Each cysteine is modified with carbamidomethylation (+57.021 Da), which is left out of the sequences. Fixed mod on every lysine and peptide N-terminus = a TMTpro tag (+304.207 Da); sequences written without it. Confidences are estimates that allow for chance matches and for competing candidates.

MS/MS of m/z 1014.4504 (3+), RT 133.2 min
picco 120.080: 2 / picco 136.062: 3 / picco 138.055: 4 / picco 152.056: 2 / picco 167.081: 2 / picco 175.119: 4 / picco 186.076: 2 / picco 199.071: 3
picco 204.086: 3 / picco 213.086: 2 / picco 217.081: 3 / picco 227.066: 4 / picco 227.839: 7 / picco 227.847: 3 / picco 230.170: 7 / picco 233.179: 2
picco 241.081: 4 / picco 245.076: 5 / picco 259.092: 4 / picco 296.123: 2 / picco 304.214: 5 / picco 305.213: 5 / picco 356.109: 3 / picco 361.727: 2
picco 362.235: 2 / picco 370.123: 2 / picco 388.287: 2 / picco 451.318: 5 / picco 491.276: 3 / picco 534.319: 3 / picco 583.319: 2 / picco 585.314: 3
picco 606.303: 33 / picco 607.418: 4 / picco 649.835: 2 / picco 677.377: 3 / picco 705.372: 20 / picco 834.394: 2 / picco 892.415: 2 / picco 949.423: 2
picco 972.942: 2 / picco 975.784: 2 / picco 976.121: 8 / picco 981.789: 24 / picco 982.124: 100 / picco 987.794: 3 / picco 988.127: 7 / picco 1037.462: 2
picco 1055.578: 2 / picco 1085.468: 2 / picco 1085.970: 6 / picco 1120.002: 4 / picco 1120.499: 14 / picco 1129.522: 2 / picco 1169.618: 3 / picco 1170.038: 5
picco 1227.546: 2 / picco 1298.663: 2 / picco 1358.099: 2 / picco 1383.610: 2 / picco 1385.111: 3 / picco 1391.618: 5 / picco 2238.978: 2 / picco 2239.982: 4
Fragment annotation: y1 +K (451.318), y2 +R (607.418), y2++ (304.214), y3++ +D (361.727), y6 +GFE (1055.578), y7 +N (1169.618), y7++ (585.314), y8 +E (1298.663), y8++ (649.835), b1 +G (362.235), b2 +E (491.276), b3 +D (606.303), b4 +V (705.372), y11-H2O++ (834.394), y16-H3PO4 (2238.978), y16-H3PO4++ (1120.002), b8-H3PO4 (1129.522), a4 (677.377), precursor-H3PO4+++ (981.789), imm F (120.080), cleaved tag (305.213), y16-H3PO4 13C (2239.982)
Proposed peptide: GEDVPS(+79.97)EEEEEEENGFEDRK
Chance of being right: 99%
PTMs: phosphorylation on S6; Chemical formula: C111[13C]14H192N27[15N]4O54P; Monoisotopic mass: 3040.3320 Da; Mass error: -0.9 ppm; Matched intensity: 36%; Bonds covered: 10 of 19; Taxon: Homo sapiens; Order not fixed by the main ion series: P5-E12, G15-E17

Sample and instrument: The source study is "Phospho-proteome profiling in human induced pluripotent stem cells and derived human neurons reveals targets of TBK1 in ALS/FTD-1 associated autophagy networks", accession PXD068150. Organism: Homo sapiens. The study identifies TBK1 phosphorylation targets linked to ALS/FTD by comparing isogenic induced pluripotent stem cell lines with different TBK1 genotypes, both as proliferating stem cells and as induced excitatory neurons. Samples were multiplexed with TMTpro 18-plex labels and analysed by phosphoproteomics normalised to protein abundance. Sample conditions: method: TMTpro 18-plex, Orbitrap HCD MS2. Digestion was done with trypsin. The method of fragmentation was HCD.